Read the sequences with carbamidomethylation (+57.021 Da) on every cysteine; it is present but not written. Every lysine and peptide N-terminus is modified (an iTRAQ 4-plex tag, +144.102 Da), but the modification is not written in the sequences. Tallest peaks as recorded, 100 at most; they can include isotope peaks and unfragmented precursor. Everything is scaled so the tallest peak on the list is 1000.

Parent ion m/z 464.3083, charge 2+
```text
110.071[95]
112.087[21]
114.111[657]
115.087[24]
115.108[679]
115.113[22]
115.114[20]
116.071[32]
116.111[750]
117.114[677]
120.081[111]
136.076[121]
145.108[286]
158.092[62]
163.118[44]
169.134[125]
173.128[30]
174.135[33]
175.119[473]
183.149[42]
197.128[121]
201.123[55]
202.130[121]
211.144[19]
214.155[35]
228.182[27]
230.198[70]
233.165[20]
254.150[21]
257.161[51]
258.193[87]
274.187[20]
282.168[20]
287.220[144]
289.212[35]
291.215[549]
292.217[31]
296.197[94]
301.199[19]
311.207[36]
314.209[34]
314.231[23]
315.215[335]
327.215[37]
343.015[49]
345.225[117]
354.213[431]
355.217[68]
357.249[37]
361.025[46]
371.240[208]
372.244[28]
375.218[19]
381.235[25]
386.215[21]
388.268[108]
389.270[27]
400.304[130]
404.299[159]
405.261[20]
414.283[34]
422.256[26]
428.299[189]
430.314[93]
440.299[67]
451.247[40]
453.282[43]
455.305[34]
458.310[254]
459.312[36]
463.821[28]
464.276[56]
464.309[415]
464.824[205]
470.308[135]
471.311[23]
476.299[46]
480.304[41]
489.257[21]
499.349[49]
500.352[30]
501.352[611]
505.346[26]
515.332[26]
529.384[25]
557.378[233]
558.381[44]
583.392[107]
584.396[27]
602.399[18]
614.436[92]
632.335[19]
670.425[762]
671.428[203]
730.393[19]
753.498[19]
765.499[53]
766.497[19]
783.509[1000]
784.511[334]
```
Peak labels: y1 +R at 175.119 | y2 +V at 274.187 | y3 +P at 371.240 | y4 +V at 470.308 | y5 +I at 583.392 | y6 +S at 670.425 | b1 +L at 258.193 | b2 +S at 345.225 | b3 +I at 458.310 | b4 +V at 557.378 | b6 +PV at 753.498 | y1-NH3 at 158.092 | y2-NH3 at 257.161 | y3-NH3 at 354.213 | y4-NH3 at 453.282 | b2-H2O at 327.215 | b3-H2O at 440.299 | a1 at 230.198 | a3 at 430.314 | a4 at 529.384 | parent-H2O^2 at 455.305 | parent^2 at 464.309 | int VPV at 296.197 | Imm-R-NH3 at 112.087 | intact tag at 145.108 | reporter ion at 114.111 | reporter ion at 115.108 | reporter ion at 115.113 | reporter ion at 115.114 | reporter ion at 116.111 | reporter ion at 117.114 | y3-NH3 isotope at 355.217 | y3 isotope at 372.244 | b3 isotope at 459.312 | y4 isotope at 471.311 | b4 isotope at 558.381 | y5 isotope at 584.396 | y6 isotope at 671.428
Likeliest peptide: LSIVPVR
Estimated confidence: 0.99
Modified residues: only the fixed ones
Chemical formula: C40[13C]3H78N11[15N]O10
Share of listed intensity explained: 55%
Cleavages seen: 6 of 6
Precursor neutral mass: 926.602 Da
Stretches of unproven order: none

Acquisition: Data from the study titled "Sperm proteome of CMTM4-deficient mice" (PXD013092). organism=Mus musculus. Recorded for this sample: material: sperm; itraq mix: Cmtm4 knockout and wild type. Proteins were digested with trypsin. The peptides were measured on Q Exactive.